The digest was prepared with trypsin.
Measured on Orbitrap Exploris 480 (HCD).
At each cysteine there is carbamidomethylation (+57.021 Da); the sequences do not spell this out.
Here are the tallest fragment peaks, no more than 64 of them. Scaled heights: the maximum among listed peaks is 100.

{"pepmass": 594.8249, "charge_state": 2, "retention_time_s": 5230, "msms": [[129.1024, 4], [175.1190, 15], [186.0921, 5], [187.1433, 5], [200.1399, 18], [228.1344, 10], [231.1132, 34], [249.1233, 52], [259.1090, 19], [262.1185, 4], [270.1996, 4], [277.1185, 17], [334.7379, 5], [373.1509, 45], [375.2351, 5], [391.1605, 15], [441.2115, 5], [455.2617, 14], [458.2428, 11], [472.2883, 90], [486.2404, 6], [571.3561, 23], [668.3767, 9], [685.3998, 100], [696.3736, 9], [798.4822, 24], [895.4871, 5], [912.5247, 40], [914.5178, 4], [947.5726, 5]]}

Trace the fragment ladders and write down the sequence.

The precursor is at m/z 594.8249, its charge is 2+, and its neutral mass is 1187.635 Da.

Stepping through the y ions from the C-terminus, beginning from water plus a proton (19.018):
y1 175.1190: +156.1012 = R
y3 375.2351: +200.1161 = a gap, perhaps L/I + S, or T + V
y4 472.2883: +97.0532 = P
y5 571.3561: +99.0678 = V
y6 685.3998: +114.0437 = N
y7 798.4822: +113.0824 = L/I
y8 912.5247: +114.0425 = N
Last y ion to MH+: 276.12 = a gap, perhaps E + F

Reading the b ions from the N-terminus, with a proton (1.007) as the start:
b2 277.1185: +276.1112 = a gap, perhaps E + F
b3 391.1605: +114.0420 = N

That gives {276.1112}NLNVP{200.1161}R; these steps do not settle the rest. L = Leu or Ile.

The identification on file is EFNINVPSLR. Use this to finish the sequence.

276.1112 Da is EF, whose residues add up to 276.111.
200.1161 Da is SL, whose residues add up to 200.116.
Its calculated mass is 1187.630 Da, and the precursor gives 1187.635.

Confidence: 0.99
Peaks accounted for:
* 175.12 = y1
* 375.24 = y3
* 472.29 = y4
* 571.36 = y5
* 685.40 = y6
* 798.48 = y7
* 912.52 = y8
* 277.12 = b2
* 391.16 = b3
* 455.26 = y4-17
* 668.38 = y6-17
* 259.11 = b2-18
* 373.15 = b3-18
* 249.12 = a2
* 200.14 = int NI-28
* 228.13 = int NI
* 262.12 = int FN